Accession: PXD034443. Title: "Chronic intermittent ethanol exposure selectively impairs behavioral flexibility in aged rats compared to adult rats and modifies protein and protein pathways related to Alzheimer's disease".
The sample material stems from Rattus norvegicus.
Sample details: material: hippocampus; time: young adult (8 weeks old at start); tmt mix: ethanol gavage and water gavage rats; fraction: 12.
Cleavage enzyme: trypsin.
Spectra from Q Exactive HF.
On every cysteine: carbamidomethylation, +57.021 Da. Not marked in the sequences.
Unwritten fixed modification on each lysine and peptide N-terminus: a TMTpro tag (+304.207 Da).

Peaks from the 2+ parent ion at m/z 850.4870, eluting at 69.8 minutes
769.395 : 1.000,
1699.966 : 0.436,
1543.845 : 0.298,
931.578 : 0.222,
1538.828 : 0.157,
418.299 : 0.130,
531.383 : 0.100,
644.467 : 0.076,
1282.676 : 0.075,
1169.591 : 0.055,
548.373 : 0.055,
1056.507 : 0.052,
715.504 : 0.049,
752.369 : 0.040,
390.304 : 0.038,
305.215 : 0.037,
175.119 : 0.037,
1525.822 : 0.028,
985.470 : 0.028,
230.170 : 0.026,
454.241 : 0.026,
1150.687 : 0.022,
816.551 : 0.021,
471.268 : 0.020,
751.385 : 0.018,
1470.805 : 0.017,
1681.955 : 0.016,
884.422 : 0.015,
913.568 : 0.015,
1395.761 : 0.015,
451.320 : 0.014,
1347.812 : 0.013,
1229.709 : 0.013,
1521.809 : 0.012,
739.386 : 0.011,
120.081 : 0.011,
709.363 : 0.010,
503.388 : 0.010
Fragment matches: 175.12 -> y1; 305.22 -> whole tag; 390.30 -> a1; 418.30 -> b1; 454.24 -> y4-NH3; 471.27 -> y4; 503.39 -> a2; 531.38 -> b2; 644.47 -> b3; 715.50 -> b4; 751.39 -> y8-H2O; 752.37 -> y8-NH3; 769.40 -> y8; 816.55 -> b5; 884.42 -> y9; 913.57 -> b6-H2O; 931.58 -> b6; 985.47 -> y10; 1056.51 -> y11; 1169.59 -> y12; 1229.71 -> b10; 1282.68 -> y13; 1699.97 -> p
Putative IDs: {"LLLATDPGGSPAQR": "very strong"}
Modifications: only the fixed ones
Calculated mass: 1698.9589 Da
Error: +0.3 ppm
Protein: Alpha-tubulin N-acetyltransferase 1 (Atat1, Q6MG11)
Residues: 306-319
Measured neutral mass: 1698.959 Da
Residues whose order the peaks leave open: P7-S10, P11-Q13